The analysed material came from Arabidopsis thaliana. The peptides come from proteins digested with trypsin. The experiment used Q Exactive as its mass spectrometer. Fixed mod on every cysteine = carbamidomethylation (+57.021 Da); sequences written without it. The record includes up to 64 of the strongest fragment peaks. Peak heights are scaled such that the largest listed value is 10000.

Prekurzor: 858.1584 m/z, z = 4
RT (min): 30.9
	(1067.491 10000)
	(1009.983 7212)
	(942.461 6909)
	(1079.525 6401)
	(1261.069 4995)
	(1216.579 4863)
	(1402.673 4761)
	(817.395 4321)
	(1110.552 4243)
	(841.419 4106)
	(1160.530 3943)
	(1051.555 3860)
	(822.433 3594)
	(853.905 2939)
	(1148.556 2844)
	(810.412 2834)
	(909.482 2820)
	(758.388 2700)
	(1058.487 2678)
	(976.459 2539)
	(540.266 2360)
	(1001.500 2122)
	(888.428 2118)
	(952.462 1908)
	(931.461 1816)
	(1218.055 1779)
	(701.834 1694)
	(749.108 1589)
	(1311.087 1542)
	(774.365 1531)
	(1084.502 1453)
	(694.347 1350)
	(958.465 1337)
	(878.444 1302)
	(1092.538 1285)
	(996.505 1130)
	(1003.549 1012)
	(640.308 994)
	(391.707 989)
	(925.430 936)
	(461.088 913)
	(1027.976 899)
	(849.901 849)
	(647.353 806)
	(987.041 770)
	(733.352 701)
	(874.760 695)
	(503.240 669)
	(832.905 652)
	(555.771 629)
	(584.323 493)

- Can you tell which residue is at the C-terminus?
  Arginine [R].

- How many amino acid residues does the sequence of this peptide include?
  27 amino acid residues.

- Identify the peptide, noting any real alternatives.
  YPIEHGIVSNWDDMEKIWHHTFYNELR - 0.99

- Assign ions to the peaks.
  y5	694.347
y6	841.419
y7	942.461
y8	1079.525
y8²⁺	540.266
y9	1216.579
y10	1402.673
y10²⁺	701.834
y12²⁺	822.433
y14²⁺	952.462
y15²⁺	1009.983
y16²⁺	1067.491
y17²⁺	1160.530
y19²⁺	1261.069
y23³⁺	976.459
y26⁴⁺	817.395
b5	640.308
b7	810.412
b8	909.482
b9	996.505
b10	1110.552
y7-NH3	925.430
y16-H2O²⁺	1058.487
b10-H2O	1092.538
parent-NH3⁴⁺	853.905
internal PIEHGI	647.353